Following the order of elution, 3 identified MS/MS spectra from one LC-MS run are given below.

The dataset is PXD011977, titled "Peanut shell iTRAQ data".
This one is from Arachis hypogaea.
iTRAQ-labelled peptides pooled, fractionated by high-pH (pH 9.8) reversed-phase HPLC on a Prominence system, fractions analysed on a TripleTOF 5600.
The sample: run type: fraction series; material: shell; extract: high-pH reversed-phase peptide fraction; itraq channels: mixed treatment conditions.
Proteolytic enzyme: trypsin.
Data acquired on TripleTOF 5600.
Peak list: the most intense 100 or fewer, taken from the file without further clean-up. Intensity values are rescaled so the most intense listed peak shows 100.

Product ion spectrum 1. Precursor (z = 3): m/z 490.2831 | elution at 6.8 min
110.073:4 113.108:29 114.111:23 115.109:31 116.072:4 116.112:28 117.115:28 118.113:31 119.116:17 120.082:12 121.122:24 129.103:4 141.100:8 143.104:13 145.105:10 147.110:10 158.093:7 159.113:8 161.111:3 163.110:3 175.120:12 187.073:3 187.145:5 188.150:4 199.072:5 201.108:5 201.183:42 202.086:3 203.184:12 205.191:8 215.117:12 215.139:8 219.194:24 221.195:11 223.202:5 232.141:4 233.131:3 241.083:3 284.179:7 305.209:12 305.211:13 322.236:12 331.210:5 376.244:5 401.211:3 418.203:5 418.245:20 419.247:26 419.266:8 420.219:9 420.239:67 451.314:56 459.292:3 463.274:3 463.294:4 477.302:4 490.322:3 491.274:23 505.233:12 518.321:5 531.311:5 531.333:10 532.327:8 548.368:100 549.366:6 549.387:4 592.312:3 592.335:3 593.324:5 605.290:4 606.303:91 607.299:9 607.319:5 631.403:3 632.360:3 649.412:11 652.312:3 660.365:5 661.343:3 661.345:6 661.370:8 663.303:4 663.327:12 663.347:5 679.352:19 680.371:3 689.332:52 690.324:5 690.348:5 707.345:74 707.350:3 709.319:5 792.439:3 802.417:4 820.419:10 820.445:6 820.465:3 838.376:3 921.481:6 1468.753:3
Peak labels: 113.108 reporter ion | 114.111 reporter ion | 115.109 reporter ion | 116.112 reporter ion | 117.115 reporter ion | 118.113 reporter ion | 119.116 reporter ion | 121.122 reporter ion | 305.211 cleaved tag | 420.239 b1 | 451.314 y1 | 463.274 a2 | 548.368 y2 | 549.366 y2 isotope | 606.303 b3 | 631.403 y3-H2O | 649.412 y3 | 679.352 a4 | 689.332 b4-H2O | 707.350 b4 | 792.439 a5 | 802.417 b5-H2O | 820.445 b5 | 921.481 b6
Top hit: (+304.21)-DADTITPK(+304.21), probability 0.98
Precursor mass error: -8.1 ppm; Bonds covered: 6 of 7; Order not shown by the fragments: A2-D3

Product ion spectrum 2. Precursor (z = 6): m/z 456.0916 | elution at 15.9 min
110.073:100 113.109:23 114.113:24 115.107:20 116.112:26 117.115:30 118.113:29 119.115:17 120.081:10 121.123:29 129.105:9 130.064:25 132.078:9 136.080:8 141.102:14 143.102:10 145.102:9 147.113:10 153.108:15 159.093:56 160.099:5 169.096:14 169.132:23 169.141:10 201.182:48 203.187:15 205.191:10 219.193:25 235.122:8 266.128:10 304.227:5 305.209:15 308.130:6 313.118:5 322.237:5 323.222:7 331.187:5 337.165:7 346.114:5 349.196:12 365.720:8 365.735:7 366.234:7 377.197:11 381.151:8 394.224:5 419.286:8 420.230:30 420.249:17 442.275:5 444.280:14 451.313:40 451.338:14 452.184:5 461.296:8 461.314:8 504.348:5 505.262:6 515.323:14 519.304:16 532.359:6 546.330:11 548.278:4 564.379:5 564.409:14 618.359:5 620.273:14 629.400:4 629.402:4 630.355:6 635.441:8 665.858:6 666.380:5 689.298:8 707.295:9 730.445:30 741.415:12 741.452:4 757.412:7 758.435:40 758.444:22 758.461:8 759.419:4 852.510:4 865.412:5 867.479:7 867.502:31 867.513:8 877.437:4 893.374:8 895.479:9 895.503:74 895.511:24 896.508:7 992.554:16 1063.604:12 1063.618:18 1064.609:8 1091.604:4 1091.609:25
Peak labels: 110.073 immonium H | 113.109 reporter ion | 114.113 reporter ion | 115.107 reporter ion | 116.112 reporter ion | 117.115 reporter ion | 118.113 reporter ion | 119.115 reporter ion | 159.093 immonium W | 381.151 internal HQD | 451.313 y1 | 461.314 b1 | 504.348 a2 | 515.323 b2-NH3 | 532.359 b2 | 564.409 y2 | 620.273 internal PAAHQD | 629.402 b3 | 630.355 b9++ | 635.441 y3 | 730.445 a4 | 741.415 b4-NH3 | 758.444 b4 | 867.513 a5 | 895.503 b5 | 896.508 b5 isotope | 992.554 b6 | 1091.604 y17-H2O++ | 1091.609 b7
Top hit: (+304.21)-RAPEHPVPAAHQDSWLALK(+304.21), probability 0.99
Precursor mass error: -4.4 ppm; Bonds covered: 11 of 18; Order not shown by the fragments: P8-A9, A10-L16

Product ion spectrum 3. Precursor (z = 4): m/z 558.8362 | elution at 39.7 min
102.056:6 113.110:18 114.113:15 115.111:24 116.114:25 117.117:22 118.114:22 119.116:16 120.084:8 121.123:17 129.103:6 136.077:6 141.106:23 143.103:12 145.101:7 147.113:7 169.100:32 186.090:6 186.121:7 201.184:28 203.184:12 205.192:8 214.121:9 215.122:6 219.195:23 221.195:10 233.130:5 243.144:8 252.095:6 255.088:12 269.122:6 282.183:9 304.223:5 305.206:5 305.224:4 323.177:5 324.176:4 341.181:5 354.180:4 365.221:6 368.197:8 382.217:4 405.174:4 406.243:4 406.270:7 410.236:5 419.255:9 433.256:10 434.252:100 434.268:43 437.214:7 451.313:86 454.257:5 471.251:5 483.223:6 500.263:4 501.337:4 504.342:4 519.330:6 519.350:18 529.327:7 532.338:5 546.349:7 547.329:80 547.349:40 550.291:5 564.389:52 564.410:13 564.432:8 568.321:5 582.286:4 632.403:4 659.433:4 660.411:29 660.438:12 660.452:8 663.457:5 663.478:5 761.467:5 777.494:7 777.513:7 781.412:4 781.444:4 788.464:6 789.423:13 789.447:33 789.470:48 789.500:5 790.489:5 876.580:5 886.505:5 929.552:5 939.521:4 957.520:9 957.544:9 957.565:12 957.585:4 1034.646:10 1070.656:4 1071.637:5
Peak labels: 102.056 immonium E | 113.110 reporter ion | 114.113 reporter ion | 115.111 reporter ion | 116.114 reporter ion | 117.117 reporter ion | 118.114 reporter ion | 119.116 reporter ion | 282.183 internal PAI | 434.252 b1 | 451.313 y1 | 519.350 a2 | 529.327 b2-H2O | 547.349 b2 | 564.410 y2 | 660.411 b3 | 663.478 y3 | 761.467 a4 | 777.513 y4 | 789.470 b4 | 876.580 y5 | 886.505 b5 | 957.565 b6 | 1034.646 y7 | 1070.656 b7
Top hit: (+304.21)-EILEPAIQGTVNVLK(+304.21), probability 0.99
Precursor mass error: -8.7 ppm; Bonds covered: 13 of 14; Order not shown by the fragments: G9-T10